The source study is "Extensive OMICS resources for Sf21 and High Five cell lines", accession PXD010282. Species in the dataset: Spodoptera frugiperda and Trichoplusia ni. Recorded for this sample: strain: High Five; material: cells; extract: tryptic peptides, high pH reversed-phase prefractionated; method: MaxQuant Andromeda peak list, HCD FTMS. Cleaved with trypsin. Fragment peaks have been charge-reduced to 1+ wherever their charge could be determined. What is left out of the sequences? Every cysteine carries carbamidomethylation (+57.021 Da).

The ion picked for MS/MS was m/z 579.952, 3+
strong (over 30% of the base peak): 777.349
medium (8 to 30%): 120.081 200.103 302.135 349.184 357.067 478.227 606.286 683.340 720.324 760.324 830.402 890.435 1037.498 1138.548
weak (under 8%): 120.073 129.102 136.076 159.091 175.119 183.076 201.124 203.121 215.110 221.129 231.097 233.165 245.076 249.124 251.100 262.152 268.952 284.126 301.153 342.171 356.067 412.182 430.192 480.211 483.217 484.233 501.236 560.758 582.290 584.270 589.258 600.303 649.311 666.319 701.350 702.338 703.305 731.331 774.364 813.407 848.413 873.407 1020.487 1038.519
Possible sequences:
- AQTEAVTFLGNQESSR	secure
Mods: none
Elemental formula: C72H116N22O28
Bond coverage: 14 of 15
Explained peaks:
175.12 y1 +R
262.15 y2 +S
349.18 y3 +S
478.23 y4 +E
606.29 y5 +Q
720.32 y6 +N
777.35 y7 +G
890.44 y8 +L
1037.50 y9 +F
1138.55 y10 +T
200.10 b2 +AQ
301.15 b3 +T
430.19 b4 +E
501.24 b5 +A
600.30 b6 +V
701.35 b7 +T
848.41 b8 +F
589.26 y5-NH3
703.31 y6-NH3
760.32 y7-NH3
873.41 y8-NH3
1020.49 y9-NH3
183.08 b2-NH3
284.13 b3-NH3
412.18 b4-H2O
483.22 b5-H2O
582.29 b6-H2O
683.34 b7-H2O
830.40 b8-H2O
201.12 internal VT
221.13 internal TF-CO
231.10 internal TE
249.12 internal TF
302.14 internal TEA
120.08 Imm-F